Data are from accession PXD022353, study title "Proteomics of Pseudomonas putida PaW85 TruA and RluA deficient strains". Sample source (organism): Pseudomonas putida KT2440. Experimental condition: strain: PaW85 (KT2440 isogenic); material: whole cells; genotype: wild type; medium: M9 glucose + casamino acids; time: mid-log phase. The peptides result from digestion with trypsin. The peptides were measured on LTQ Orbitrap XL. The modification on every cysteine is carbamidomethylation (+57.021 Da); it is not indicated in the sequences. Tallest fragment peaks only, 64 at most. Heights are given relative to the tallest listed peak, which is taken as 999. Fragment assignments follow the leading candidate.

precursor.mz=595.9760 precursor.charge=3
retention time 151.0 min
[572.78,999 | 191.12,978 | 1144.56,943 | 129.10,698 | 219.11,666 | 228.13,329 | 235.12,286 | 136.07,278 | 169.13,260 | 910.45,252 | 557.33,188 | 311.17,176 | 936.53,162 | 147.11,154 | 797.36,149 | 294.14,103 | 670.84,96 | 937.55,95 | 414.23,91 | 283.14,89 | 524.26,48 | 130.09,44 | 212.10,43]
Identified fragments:
mz,ion
147.11,y1
797.36,y7
910.45,y8
524.26,y9^2+
1144.56,y10
572.78,y10^2+
670.84,y12^2+
219.11,b2
129.10,y1-H2O
130.09,y1-NH3
191.12,a2
212.10,NP internal
228.13,IN internal
235.12,PH internal
311.17,NPV internal
136.07,Y immonium
Likeliest peptide: AFINPVPHLSYVEGDK - probable, 90%
PTMs: none; Elemental formula: C83H124N20O24; Error: -2.0 ppm; Cleavages seen: 7 of 15; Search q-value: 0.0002; Source protein: Probable malate:quinone oxidoreductase 1 (mqo1, Q88PU7); Protein positions: 108-123; Taxon: Pseudomonas putida; Observed mass: 1784.906 Da